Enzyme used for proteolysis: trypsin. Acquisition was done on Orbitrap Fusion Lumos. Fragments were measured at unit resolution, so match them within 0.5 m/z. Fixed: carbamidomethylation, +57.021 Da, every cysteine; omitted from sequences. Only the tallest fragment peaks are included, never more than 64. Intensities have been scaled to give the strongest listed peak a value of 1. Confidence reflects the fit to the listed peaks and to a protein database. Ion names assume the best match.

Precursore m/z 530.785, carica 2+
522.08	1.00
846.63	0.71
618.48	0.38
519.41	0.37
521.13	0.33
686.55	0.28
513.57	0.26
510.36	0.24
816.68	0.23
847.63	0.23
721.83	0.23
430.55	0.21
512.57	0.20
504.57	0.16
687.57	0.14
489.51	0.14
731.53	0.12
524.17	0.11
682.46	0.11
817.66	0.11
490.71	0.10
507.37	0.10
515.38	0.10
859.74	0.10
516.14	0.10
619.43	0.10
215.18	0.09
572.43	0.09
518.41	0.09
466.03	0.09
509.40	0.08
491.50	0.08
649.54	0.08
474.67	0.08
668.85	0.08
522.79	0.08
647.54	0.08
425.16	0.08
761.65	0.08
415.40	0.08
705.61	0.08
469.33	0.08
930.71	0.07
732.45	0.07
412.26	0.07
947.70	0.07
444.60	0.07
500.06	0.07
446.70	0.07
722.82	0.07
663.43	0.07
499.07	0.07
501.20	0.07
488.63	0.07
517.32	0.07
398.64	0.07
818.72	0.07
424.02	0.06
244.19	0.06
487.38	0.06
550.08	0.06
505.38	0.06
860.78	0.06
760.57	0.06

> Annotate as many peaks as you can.
y4 489.51, y5 +E 618.48, y6 +I 731.53, y7 +D 846.63, y7^2+ 424.02, y8 +T 947.70, y8^2+ 474.67, b2 +LT 215.18, b5 +DIE 572.43, b6 +N 686.55, y8-NH3 930.71, precursor-H2O^2+ 522.08, y5 isotope 619.43, b6 isotope 687.57, y6 isotope 732.45, y7 isotope 847.63

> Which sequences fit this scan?
LTDIENLSR [near certain]